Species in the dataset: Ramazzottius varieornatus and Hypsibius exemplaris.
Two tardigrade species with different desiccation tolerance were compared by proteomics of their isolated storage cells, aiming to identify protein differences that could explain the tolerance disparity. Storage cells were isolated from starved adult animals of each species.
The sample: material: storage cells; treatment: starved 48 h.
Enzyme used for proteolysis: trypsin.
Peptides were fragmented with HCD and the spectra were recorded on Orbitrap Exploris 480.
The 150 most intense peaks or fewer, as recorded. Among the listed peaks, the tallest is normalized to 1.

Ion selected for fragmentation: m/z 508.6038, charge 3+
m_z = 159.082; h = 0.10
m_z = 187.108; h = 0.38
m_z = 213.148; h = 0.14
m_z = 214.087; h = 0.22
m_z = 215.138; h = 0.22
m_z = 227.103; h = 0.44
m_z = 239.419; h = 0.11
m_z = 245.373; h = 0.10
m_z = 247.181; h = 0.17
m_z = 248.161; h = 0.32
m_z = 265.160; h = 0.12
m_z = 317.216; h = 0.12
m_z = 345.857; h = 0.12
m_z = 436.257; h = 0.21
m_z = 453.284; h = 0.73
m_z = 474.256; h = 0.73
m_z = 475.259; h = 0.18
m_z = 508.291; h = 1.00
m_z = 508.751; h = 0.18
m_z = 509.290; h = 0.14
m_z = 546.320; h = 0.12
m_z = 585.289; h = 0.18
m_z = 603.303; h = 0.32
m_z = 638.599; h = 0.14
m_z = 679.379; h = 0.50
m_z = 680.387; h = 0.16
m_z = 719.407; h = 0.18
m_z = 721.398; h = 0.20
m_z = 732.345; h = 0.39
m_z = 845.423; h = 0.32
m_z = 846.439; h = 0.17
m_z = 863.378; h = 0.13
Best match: KQPVPELEEPETK - 99%
Modified residues: none; Molecular formula: C67H110N16O24; Precursor error: +1.1 ppm; Explained intensity: 52%; Protein match: Uncharacterized protein (BV898_06842, A0A1W0WVI5); Location: 445-457; Protein's organism: Hypsibius exemplaris; Neutral mass: 1522.790 Da
Matched peaks:
y4 474.26
b4 453.28
b6 679.38
internal-PE 227.10
y6 732.35
y5 603.30
y7 845.42
y2 248.16
b4-NH3 436.26
y4 isotope 475.26
y5-H2O 585.29
b6 isotope 680.39